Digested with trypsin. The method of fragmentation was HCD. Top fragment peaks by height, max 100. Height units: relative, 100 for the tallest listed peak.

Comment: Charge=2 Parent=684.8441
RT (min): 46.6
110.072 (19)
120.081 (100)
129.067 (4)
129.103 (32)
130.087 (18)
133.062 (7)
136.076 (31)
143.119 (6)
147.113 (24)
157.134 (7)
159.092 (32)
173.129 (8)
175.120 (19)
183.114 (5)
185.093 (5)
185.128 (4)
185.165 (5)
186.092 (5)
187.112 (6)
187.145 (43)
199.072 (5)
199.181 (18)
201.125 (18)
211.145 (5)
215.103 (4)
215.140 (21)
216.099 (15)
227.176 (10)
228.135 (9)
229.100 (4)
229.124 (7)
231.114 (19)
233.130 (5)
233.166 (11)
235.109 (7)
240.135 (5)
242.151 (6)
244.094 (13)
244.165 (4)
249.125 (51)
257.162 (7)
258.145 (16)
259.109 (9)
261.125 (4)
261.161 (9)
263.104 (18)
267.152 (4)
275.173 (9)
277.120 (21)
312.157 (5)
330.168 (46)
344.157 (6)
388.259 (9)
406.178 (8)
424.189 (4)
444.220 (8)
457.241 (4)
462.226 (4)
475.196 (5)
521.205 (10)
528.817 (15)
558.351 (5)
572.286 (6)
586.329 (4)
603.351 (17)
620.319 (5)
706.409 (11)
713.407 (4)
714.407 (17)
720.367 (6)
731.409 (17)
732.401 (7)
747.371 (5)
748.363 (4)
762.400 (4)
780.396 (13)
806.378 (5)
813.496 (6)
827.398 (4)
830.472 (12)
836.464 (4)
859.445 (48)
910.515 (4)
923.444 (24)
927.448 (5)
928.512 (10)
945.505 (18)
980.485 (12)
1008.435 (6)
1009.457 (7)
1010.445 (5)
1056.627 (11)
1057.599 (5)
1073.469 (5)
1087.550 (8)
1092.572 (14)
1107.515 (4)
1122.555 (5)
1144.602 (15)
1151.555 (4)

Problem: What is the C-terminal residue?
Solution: Lysine, symbol K.

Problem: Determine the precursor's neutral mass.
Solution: By the relation M = (m/z − 1.00728) × 2, M is 1367.674 Da.

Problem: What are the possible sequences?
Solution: EFFDVQSQIQK (99%)

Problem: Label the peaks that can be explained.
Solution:
120.081  F immonium
129.103  y_1-H2O
130.087  y_1-NH3
147.113  y_1
249.125  a_2
257.162  y_2-H2O
258.145  y_2-NH3
259.109  b_2-H2O
275.173  y_2
277.120  b_2
344.157  int(QSQ)
388.259  y_3
406.178  b_3-H2O
424.189  b_3
457.241  int(QSQI)
521.205  b_4-H2O
586.329  y_5-NH3
603.351  y_5
620.319  y_10²⁺
713.407  y_6-H2O
731.409  y_6
830.472  y_7
945.505  y_8
1092.572  y_9

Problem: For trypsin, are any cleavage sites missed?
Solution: No missed sites.

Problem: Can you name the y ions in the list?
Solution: y1, y2, y3, y5, y6, y7, y8, y9 and y10.

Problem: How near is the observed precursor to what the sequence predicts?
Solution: Computed m/z 684.8433, giving +1.1 ppm error.

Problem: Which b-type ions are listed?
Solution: b2 and b3.